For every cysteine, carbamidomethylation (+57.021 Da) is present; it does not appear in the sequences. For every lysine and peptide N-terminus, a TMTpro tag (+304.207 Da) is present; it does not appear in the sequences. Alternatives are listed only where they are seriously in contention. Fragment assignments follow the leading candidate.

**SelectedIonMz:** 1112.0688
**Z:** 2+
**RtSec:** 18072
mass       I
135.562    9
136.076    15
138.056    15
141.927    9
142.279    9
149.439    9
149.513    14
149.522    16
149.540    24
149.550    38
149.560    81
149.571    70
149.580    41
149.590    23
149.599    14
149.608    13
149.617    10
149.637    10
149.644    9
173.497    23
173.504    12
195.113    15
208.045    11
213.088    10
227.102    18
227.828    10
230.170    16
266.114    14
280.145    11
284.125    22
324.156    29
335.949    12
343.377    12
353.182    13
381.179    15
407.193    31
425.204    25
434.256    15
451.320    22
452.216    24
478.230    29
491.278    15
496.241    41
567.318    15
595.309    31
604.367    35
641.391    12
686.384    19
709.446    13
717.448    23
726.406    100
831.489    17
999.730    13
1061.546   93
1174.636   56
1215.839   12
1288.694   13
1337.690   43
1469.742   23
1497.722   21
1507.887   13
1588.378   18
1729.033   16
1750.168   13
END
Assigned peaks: {"136.08": "Y immonium", "324.16": "internal-PPE", "425.20": "internal-PPET", "434.26": "b1", "491.28": "b2", "496.24": "internal-PPETA", "595.31": "internal-PPETAV", "604.37": "b3", "717.45": "b4", "726.41": "y7", "831.49": "b5", "1061.55": "b7", "1174.64": "b8", "1337.69": "b9", "1497.72": "b10"}
Proposed peptides:
- EGILNDDIYCPPETAVL (almost certain)
PTMs: only the fixed ones
Formula: C92[13C]7H156N20[15N]2O33S
Mass error: +5.8 ppm
Cleavages seen: 9 of 16
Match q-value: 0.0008
Protein match: Moesin (Msn, P26041)
Protein positions: 108-124
Measured neutral mass: 2222.123 Da
Order taken from the database: P11-L17

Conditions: The sample was obtained from Mus musculus. The study tests whether the microbial metabolite imidazole propionate (ImP) drives atherosclerosis through the imidazoline-1 receptor in myeloid cells. Mouse bone marrow-derived macrophages and embryonic fibroblasts were treated in vitro with or without ImP (10 µM), with or without the receptor antagonist AGN192403, for 3 h, then analysed by proteomics and phosphoproteomics. The peptides come from proteins digested with trypsin. Recorded with HCD fragmentation (instrument: Orbitrap Fusion).